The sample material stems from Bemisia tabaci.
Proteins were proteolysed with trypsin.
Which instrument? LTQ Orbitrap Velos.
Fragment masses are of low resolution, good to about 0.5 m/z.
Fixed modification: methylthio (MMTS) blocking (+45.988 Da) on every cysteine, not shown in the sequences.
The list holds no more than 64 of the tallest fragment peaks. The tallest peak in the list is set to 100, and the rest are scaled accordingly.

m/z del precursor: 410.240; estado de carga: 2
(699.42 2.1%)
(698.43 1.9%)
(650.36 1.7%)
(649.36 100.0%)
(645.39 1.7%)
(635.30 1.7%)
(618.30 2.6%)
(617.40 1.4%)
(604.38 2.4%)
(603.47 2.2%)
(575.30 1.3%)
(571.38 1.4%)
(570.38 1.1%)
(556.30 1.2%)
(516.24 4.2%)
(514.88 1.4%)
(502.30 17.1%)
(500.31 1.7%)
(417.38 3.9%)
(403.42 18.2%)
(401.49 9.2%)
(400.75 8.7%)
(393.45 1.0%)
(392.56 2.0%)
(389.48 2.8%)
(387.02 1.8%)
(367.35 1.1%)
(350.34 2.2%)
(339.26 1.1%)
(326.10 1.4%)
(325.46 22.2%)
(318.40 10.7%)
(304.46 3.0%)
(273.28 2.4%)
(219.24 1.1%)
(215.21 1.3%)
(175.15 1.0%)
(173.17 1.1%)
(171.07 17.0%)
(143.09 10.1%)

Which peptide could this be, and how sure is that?
AVFVVER
ID confidence: 0.99

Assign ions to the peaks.
a2+ (143.09), b2+ (171.07), y2+ (304.46), b3+ (318.40), y5++ (325.46), parent-H2O++ (401.49), y3+ (403.42), b4+ (417.38), y4+ (502.30), b5+ (516.24), y5+ (649.36), y5+ isotope (650.36)

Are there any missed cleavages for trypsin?
No missed cleavages.

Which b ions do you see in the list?
b2, b3, b4 and b5.